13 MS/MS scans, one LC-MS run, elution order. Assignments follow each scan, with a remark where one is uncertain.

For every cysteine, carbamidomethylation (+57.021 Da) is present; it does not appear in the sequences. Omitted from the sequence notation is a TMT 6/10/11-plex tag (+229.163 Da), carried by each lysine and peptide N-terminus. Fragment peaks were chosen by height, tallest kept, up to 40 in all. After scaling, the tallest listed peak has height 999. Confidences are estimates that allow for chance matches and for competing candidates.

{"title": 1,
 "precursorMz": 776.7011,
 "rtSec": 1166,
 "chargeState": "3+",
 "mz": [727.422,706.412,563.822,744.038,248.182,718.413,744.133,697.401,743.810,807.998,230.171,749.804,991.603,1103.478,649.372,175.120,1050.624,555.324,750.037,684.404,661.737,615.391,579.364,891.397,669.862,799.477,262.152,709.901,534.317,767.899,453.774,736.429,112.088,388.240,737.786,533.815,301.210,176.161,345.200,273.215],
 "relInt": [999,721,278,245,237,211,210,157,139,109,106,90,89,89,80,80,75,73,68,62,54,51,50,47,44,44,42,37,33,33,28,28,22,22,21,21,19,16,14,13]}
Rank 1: ASPAPPRHT(ph)PDQSPGMESR at M+1
Confidence: 0.90
Close rivals: none close
Calculated mass: 2326.0728 Da | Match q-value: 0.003 | From protein: G protein-regulated inducer of neurite outgrowth 1 (GPRIN1, Q7Z2K8) | Taxon: Homo sapiens
Fragment assignments: b9-H3PO4++ = 563.822; whole tag = 230.171; y10 = 1103.478; y1 = 175.120; y8 = 891.397; b11-H3PO4++ = 669.862; y2 = 262.152; b7++ = 453.774; R-NH3 immonium = 112.088; b2 = 388.240; b1 = 301.210; a1 = 273.215

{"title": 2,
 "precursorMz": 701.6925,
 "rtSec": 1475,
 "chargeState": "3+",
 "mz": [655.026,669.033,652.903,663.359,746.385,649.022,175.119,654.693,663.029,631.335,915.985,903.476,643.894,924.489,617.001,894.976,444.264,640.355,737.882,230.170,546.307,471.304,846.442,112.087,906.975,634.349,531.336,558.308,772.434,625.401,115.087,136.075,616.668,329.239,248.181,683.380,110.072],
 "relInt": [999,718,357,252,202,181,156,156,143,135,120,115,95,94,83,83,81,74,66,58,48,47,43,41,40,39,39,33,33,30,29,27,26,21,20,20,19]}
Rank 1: VDNLTYRTSPDS(ph)LRR at M+1
Confidence: 0.50
Close rivals: VDNLTYRTS(ph)PDSLRR at M+1, probability 0.40
The peaks do not settle the modification site.
From protein: Serine/arginine-rich splicing factor 8 (SRSF8, Q9BRL6) | Taxon: Homo sapiens
Fragment assignments for the leading candidate: b11++ = 746.385; y1 = 175.119; b9-H2O++ = 631.335; b2 = 444.264; whole tag = 230.170; b7++ = 546.307; R-NH3 immonium = 112.087; b3 = 558.308; b5 = 772.434; Y immonium = 136.075; b1 = 329.239

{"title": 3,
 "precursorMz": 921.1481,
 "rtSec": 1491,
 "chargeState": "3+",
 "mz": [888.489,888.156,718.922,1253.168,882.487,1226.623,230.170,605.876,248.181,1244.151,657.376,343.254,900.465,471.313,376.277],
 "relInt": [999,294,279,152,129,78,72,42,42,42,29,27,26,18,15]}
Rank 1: LGAGEGGEASVS(ph)PEKTSTTSK at M+1
Confidence: 0.75
Close rivals: LGAGEGGEAS(ph)VSPEKTSTTSK at M+1, probability 0.15
The peaks do not settle the modification site.
From protein: Treacle protein (TCOF1, Q13428) | Taxon: Homo sapiens
Fragment assignments for the leading candidate: p-H3PO4+++ isotope = 888.489; p-H3PO4+++ = 888.156; y9++ = 718.922; b12-H3PO4 = 1226.623; whole tag = 230.170; y7++ = 605.876; b5 = 657.376; b1 = 343.254; b8 = 900.465; b3 = 471.313; y1 = 376.277

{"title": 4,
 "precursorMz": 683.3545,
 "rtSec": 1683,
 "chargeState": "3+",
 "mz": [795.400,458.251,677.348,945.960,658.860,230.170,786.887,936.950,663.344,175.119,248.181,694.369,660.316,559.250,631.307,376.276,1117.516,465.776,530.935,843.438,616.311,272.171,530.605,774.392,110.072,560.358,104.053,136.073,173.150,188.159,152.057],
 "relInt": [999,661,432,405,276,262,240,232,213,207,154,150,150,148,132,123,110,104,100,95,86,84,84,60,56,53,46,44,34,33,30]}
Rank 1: EWDRDADKDWPR at M+1
Confidence: 0.99
Close rivals: none close
Calculated mass: 2046.0325 Da | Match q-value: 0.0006 | From protein: Zinc finger CCCH domain-containing protein 13 (ZC3H13, Q5T200) | Taxon: Homo sapiens
Fragment assignments: b9++ = 795.400; y3 = 458.251; p-NH3+++ = 677.348; whole tag = 230.170; b9-NH3++ = 786.887; b11++ = 936.950; y1 = 175.119; y9++ = 694.369; b3 = 660.316; b7++ = 559.250; b7 = 1117.516; y5++ = 465.776; y8++ = 616.311; y2 = 272.171; internal DKDW = 774.392

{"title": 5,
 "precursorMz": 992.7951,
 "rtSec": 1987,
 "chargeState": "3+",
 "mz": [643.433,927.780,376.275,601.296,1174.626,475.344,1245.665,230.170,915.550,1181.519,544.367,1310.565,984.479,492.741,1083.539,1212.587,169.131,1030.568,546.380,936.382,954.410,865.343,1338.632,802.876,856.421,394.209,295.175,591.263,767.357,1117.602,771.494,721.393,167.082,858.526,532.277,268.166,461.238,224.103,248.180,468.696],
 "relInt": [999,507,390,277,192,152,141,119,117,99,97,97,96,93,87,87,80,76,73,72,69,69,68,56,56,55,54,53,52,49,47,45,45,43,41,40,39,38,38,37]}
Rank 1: ACAS(ph)PSAQVEGS(ph)PVAGSDGSQPAVK at M+1
Confidence: 0.99
Close rivals: none close
Calculated mass: 2974.3550 Da | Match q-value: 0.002 | From protein: Leucine-rich repeat and WD repeat-containing protein 1 (LRWD1, Q9UFC0) | Taxon: Homo sapiens
Fragment assignments: y4 = 643.433; y1 = 376.275; b4-H3PO4 = 601.296; y10 = 1174.626; y2 = 475.344; y11 = 1245.665; whole tag = 230.170; y7 = 915.550; b9 = 1181.519; b10 = 1310.565; b8-H3PO4 = 984.479; b9-H3PO4 = 1083.539; b10-H3PO4 = 1212.587; y8 = 1030.568; y3 = 546.380; b7-H2O = 936.382; b6-H2O = 865.343; b7-H3PO4 = 856.421; y9 = 1117.602; y5 = 771.494; y13++ = 721.393; y6 = 858.526; b3 = 532.277; internal PVA = 268.166; b2 = 461.238

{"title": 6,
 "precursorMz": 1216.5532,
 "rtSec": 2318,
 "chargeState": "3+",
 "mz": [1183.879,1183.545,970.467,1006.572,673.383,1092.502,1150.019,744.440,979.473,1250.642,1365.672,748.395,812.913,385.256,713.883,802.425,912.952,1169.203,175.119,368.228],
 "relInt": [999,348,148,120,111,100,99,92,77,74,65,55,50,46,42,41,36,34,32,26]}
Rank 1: ARTDEVPAGGSRS(ph)EAEDEDDEDYVPYVPLR at M+1
Confidence: 0.65
Close rivals: ARTDEVPAGGS(ph)RSEAEDEDDEDYVPYVPLR at M+1, probability 0.25
The peaks do not settle the modification site.
From protein: Probable ATP-dependent RNA helicase DDX41 (DDX41, Q9UJV9) | Taxon: Homo sapiens
Fragment assignments for the leading candidate: b17-H3PO4++ = 970.467; y8 = 1006.572; b4 = 673.383; b19-H3PO4++ = 1092.502; b20-H3PO4++ = 1150.019; y6 = 744.440; y10 = 1250.642; y11 = 1365.672; b13-H3PO4++ = 748.395; b14-H3PO4++ = 812.913; y3 = 385.256; b12++ = 713.883; b5 = 802.425; b16-H3PO4++ = 912.952; y1 = 175.119; y3-NH3 = 368.228

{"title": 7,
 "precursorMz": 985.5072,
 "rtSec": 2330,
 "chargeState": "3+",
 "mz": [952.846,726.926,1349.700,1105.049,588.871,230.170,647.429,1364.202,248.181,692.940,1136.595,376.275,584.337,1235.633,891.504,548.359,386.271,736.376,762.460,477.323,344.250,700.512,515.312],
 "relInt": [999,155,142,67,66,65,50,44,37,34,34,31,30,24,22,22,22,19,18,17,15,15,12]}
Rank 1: RES(ph)CGSSVLTDFEGKDVATK at M+1
Confidence: 0.75
Close rivals: RESCGS(ph)SVLTDFEGKDVATK at M+1, probability 0.10; RESCGSS(ph)VLTDFEGKDVATK at M+1, probability 0.10
The peaks do not settle the modification site.
From protein: Zinc finger protein 185 (ZNF185, O15231) | Taxon: Homo sapiens
Fragment assignments for the leading candidate: y9++ = 726.926; b16-H3PO4++ = 1105.049; y7++ = 588.871; whole tag = 230.170; y4 = 647.429; y17++ = 1136.595; y1 = 376.275; b3-H3PO4 = 584.337; y19-H3PO4++ = 1235.633; y12++ = 891.504; y3 = 548.359; b1 = 386.271; y5 = 762.460; y2 = 477.323; b2 = 515.312

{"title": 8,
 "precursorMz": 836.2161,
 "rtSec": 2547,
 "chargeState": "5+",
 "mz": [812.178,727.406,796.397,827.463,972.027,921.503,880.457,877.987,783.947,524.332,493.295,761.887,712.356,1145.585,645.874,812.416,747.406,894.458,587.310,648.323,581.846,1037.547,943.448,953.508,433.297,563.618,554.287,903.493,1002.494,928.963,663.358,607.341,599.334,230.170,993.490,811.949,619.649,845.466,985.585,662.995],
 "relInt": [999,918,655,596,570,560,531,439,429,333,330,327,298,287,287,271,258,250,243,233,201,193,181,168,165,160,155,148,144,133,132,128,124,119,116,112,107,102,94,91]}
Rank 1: SGKQGS(ph)PDQVS(ph)PVSEMTSTSLYQDKQEGK at M+2
Confidence: 0.75
Close rivals: S(ph)GKQGSPDQVS(ph)PVSEMTSTSLYQDKQEGK at M+2, probability 0.25
The peaks do not settle the modification site.
From protein: Microtubule-associated protein 1B (MAP1B, P46821) | Taxon: Homo sapiens
Fragment assignments for the leading candidate: y8++ = 727.406; b11-H3PO4++ = 796.397; y10++ = 827.463; y13++ = 972.027; y12++ = 921.503; y11++ = 877.987; y9++ = 783.947; y5++ = 524.332; b6-H3PO4++ = 493.295; b10++ = 761.887; b9++ = 712.356; y16++ = 1145.585; y7++ = 645.874; b13-H3PO4++ = 894.458; b8++ = 648.323; y6++ = 581.846; y14++ = 1037.547; b13++ = 943.448; y2 = 433.297; b15-H3PO4++ = 1002.494; b9-H3PO4++ = 663.358; b8-H3PO4++ = 599.334; whole tag = 230.170; b6-H3PO4 = 985.585

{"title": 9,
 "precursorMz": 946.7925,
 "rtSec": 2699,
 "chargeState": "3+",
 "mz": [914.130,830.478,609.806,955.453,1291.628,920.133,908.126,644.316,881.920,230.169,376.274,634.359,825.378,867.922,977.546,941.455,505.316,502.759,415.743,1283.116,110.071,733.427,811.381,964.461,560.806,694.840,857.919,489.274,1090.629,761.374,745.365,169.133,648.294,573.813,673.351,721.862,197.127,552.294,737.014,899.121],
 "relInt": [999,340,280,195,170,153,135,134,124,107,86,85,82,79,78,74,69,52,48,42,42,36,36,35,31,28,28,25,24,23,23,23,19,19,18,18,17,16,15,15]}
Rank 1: GSCNLSRVDS(ph)TTCLFPVEEK at M+1
Confidence: 0.95
Close rivals: none close
Calculated mass: 2836.3542 Da | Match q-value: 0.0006 | From protein: Glutamine--fructose-6-phosphate aminotransferase [isomerizing] 1 (GFPT1, Q06210) | Taxon: Homo sapiens
Fragment assignments: y5 = 830.478; b9++ = 609.806; b15-H3PO4++ = 955.453; b10-H3PO4++ = 644.316; b14-H3PO4++ = 881.920; whole tag = 230.169; y1 = 376.274; y3 = 634.359; b13-H3PO4++ = 825.378; y6 = 977.546; y2 = 505.316; b7++ = 502.759; y5++ = 415.743; y4 = 733.427; b11-H3PO4++ = 694.840; y6++ = 489.274; y7 = 1090.629; b5 = 761.374; b12-H3PO4++ = 745.365; internal PV-CO = 169.133; b4 = 648.294; internal PV = 197.127; b8++ = 552.294

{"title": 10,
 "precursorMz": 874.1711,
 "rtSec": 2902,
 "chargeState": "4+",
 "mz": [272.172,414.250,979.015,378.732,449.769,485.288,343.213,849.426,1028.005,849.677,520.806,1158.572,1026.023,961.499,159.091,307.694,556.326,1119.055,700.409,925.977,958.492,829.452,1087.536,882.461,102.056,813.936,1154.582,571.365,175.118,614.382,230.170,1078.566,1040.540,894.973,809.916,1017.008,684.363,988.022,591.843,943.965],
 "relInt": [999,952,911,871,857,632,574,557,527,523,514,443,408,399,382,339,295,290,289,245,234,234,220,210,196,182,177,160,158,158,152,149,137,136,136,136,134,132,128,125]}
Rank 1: DLLEEEEAWEASHKNDLQDTEIS(ph)PR at M+1
Confidence: 0.95
Close rivals: DLLEEEEAWEASHKNDLQDT(ph)EISPR at M+1, probability 0.05
The peaks do not settle the modification site.
Calculated mass: 3491.6499 Da | From protein: E3 ubiquitin-protein ligase RAD18 (RAD18, Q9NS91) | Taxon: Homo sapiens
Fragment assignments for the leading candidate: y2 = 272.172; p-H3PO4++++ = 849.426; p-H3PO4++++ isotope = 849.677; b8 = 1158.572; y16-H3PO4++ = 1026.023; y15-H3PO4++ = 961.499; W immonium = 159.091; y17-H3PO4++ = 1119.055; b4 = 700.409; y14-H3PO4++ = 925.977; b6 = 958.492; b5 = 829.452; b7 = 1087.536; y13-H3PO4++ = 882.461; E immonium = 102.056; y12-H3PO4++ = 813.936; y18-H3PO4++ = 1154.582; b3 = 571.365; y1 = 175.118; whole tag = 230.170; y9-H3PO4 = 1040.540; y6-H3PO4 = 684.363

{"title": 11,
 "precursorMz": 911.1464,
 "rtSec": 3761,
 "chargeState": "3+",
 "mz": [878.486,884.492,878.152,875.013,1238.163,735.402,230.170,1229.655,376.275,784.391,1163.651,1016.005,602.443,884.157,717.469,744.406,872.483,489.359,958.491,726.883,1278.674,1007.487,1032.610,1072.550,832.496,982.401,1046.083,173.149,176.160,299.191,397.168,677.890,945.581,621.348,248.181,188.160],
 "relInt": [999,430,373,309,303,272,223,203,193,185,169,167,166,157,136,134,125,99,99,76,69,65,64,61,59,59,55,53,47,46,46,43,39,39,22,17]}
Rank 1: S(ph)NENLDKIDMSLDDIIK at M+1
Confidence: 0.99
Close rivals: none close
Calculated mass: 2729.4167 Da | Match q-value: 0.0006 | From protein: UAP56-interacting factor (FYTTD1, Q96QD9) | Taxon: Homo sapiens
Fragment assignments: p-H3PO4+++ isotope = 878.486; p-H3PO4+++ = 878.152; y11++ = 875.013; b9-H3PO4++ = 735.402; whole tag = 230.170; y1 = 376.275; b9++ = 784.391; y8 = 1163.651; b14-H3PO4++ = 1016.005; y3 = 602.443; y4 = 717.469; y2 = 489.359; b13-H3PO4++ = 958.491; b8++ = 726.883; y9 = 1278.674; b13++ = 1007.487; y7 = 1032.610; b15-H3PO4++ = 1072.550; y5 = 832.496; b6 = 982.401; y14++ = 1046.083; b1 = 397.168; b8-H3PO4++ = 677.890; y6 = 945.581; b7-H3PO4++ = 621.348

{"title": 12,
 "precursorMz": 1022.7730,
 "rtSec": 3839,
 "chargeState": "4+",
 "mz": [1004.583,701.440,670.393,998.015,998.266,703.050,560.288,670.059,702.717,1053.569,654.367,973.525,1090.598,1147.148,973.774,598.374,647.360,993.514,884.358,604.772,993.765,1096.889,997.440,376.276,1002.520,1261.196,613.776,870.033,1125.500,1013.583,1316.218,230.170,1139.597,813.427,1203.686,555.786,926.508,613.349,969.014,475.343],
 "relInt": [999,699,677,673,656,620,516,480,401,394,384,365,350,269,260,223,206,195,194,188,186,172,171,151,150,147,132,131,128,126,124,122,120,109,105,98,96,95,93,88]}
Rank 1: SSSS(ph)PELQTLQDILGDPGDKADVGRLS(ph)PEVK at M+2
Confidence: 0.60
Close rivals: SSS(ph)SPELQTLQDILGDPGDKADVGRLS(ph)PEVK at M+2, probability 0.15; S(ph)SSSPELQTLQDILGDPGDKADVGRLS(ph)PEVK at M+2, probability 0.05; SS(ph)SSPELQTLQDILGDPGDKADVGRLS(ph)PEVK at M+2, probability 0.05
The peaks do not settle the modification site.
From protein: Tuberin (TSC2, P49815) | Taxon: Homo sapiens
Fragment assignments for the leading candidate: y15-H3PO4++ = 1004.583; y4 = 701.440; y15+++ isotope = 703.050; b4-H3PO4 = 560.288; y15+++ = 702.717; y15++ = 1053.569; y17-H3PO4++ = 1090.598; y18-H3PO4++ = 1147.148; y9-H3PO4++ = 598.374; y9++ = 647.360; b6 = 884.358; b7 = 997.440; y1 = 376.276; y20-H3PO4++ = 1261.196; y12-H3PO4++ = 870.033; b8 = 1125.500; whole tag = 230.170; y17++ = 1139.597; internal PGDKAD = 813.427; y19-H3PO4++ = 1203.686; y2 = 475.343

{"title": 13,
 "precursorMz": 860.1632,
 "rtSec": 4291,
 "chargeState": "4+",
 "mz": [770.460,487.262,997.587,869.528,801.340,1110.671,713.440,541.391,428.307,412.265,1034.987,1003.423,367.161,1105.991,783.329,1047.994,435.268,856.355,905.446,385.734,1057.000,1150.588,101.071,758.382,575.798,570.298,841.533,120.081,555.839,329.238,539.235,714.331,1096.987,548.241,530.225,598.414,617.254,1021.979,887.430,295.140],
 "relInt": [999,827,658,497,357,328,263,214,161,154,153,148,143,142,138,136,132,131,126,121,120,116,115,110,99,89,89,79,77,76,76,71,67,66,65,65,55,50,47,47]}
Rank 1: VVLGDGVQLPPGDYSTT(ph)PGGTLFSTT(ph)PGGTR at M+1
Confidence: 0.45
Close rivals: VVLGDGVQLPPGDYS(ph)TTPGGTLFSTT(ph)PGGTR at M+1, probability 0.15; VVLGDGVQLPPGDYST(ph)TPGGTLFSTT(ph)PGGTR at M+1, probability 0.10; VVLGDGVQLPPGDYSTTPGGT(ph)LFSTT(ph)PGGTR at M+1, probability 0.10; something else, probability 0.20
The peaks do not settle the modification site.
Fragment assignments for the leading candidate: b6 = 770.460; y5 = 487.262; b8 = 997.587; b7 = 869.528; b9 = 1110.671; b5 = 713.440; b3 = 541.391; b2 = 428.307; y9 = 1003.423; internal PPGD = 367.161; y8 = 856.355; y9-H3PO4 = 905.446; Q immonium = 101.071; y8-H3PO4 = 758.382; y6-H3PO4 = 570.298; a7 = 841.533; F immonium = 120.081; b1 = 329.238; internal PPGDY = 530.225; b4 = 598.414; internal PPGDYS = 617.254

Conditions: Material from Homo sapiens was analysed. The study compares two structurally related multi-kinase inhibitors, foretinib and cabozantinib, in lung cancer cells to explain their different anticancer activity. This dataset holds IMAC phosphoproteomics of H1155 cells treated with either drug or DMSO in duplicate, with all six samples combined in one TMT 6-plex pool and split into fractions. Sample conditions: strain: NCI-H1155; material: cells; health: lung cancer cell line; dose: 1 µM; time: 3 h; extract: IMAC phosphopeptide enrichment; tmt channels: DMSO vehicle, foretinib, cabozantinib (duplicates each). Digestion of the proteins employed trypsin. Spectra from Q Exactive.